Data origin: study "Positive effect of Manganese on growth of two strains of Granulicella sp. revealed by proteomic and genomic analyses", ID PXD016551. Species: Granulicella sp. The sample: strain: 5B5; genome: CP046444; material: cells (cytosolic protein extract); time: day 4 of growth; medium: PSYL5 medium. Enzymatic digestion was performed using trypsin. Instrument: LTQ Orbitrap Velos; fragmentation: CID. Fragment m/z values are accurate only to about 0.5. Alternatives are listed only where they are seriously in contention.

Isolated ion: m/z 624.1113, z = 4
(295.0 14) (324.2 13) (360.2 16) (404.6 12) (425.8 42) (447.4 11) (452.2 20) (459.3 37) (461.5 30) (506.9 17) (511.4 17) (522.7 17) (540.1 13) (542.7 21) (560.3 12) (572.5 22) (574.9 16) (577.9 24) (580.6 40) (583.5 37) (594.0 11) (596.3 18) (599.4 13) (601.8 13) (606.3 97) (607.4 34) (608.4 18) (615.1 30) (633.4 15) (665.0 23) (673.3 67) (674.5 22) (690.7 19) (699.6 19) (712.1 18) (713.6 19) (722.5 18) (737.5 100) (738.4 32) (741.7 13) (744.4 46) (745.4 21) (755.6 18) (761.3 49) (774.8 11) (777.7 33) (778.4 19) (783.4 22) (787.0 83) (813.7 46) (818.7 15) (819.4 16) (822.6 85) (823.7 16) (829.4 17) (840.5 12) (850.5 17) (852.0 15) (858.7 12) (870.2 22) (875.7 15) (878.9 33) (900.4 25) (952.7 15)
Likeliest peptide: TAKPLIIIAEDVDGEALATLVVNK
Certainty: 99%
Formula: C112H193N27O36
Precursor error: +2.4 ppm
Matched intensity: 49%
Backbone bonds with an ion: 13 of 23
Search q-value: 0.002
From protein: Chaperonin GroEL (groEL, A0A4Q0T1Q6)
Order not shown by the fragments: T1-L5, D13-E15, A16-L17, V22-K24
Explained peaks:
y3 360.2
b8^2 425.8
y4 459.3
b9^2 461.5
b5 511.4
y5 572.5
b11^2 583.5
y12^2 615.1
y13^2 665.0
y6 673.3
y6 isotope 674.5
y14^2 722.5
b7 737.5
b7 isotope 738.4
y7 744.4
y7 isotope 745.4
b15^2 783.4
y15^2 787.0
y16^2 822.6
y8-NH3 840.5
b8 850.5
b17^2 875.7
y17^2 878.9